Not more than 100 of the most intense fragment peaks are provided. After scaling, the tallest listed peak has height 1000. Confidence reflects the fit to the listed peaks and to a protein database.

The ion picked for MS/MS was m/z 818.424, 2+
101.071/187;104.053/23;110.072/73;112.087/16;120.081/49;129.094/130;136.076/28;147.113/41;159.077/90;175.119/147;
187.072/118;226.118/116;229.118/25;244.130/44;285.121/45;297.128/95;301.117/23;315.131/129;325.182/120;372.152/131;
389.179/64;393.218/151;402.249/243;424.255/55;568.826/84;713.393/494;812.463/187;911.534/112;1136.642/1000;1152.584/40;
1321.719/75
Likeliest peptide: DAQGQPQVVPVDGGLR
Probability: 99%
Backbone bonds with an ion: 9 of 15
Neutral mass: 1634.833 Da
Residues the ladder does not order: D1-A2, P6-Q7, P10-D12, G13-L15
Peaks accounted for:
175.119  y1
402.249  y4
713.393  y7
812.463  y8
911.534  y9
1136.642  y11
568.826  y11++
1321.719  y13
187.072  b2
315.131  b3
372.152  b4
159.077  a2
226.118  internal QP
424.255  internal PQVV
101.071  Q immonium
112.087  R-NH3 immonium

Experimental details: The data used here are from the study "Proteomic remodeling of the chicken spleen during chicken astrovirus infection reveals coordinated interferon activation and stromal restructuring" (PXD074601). Sample: Gallus gallus. The sample: strain: specific-pathogen-free White Leghorn; material: spleen; time: 4 days post-infection. The peptides come from proteins digested with trypsin. Which instrument? Q Exactive.